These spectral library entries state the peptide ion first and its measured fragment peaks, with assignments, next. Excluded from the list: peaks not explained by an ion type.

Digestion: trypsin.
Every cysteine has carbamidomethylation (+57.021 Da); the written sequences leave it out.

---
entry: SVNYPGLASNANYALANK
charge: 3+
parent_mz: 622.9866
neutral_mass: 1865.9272
moz: [129.102, 130.086, 136.076, 147.113, 159.113, 187.107, 261.155, 268.165, 301.150, 332.192, 339.203, 436.220, 445.277, 464.213, 516.315, 533.268, 568.794, 653.845, 693.371, 693.862, 702.371, 783.901, 784.403, 978.508, 1065.540, 1136.579, 1403.735]
abundance: [0.565, 0.109, 0.322, 0.251, 1.000, 0.422, 0.143, 0.163, 0.477, 0.132, 0.106, 0.079, 0.085, 0.072, 0.090, 0.062, 0.087, 0.148, 0.113, 0.133, 0.920, 0.072, 0.092, 0.081, 0.183, 0.138, 0.107]
ann: ["y1-H2O", "y1-NH3", "imm(Y)", "y1", "a2", "b2", "y2", "int. PGL", "b3", "y3", "int. PGLA", "a4", "y4", "b4", "y5", "y10^2", "y11^2", "y13^2", "y14-H2O^2", "y14-NH3^2", "y14^2", "y15^2", "b8-H2O", "y9", "y10", "y11", "y14"]
Confidence in the match: 0.90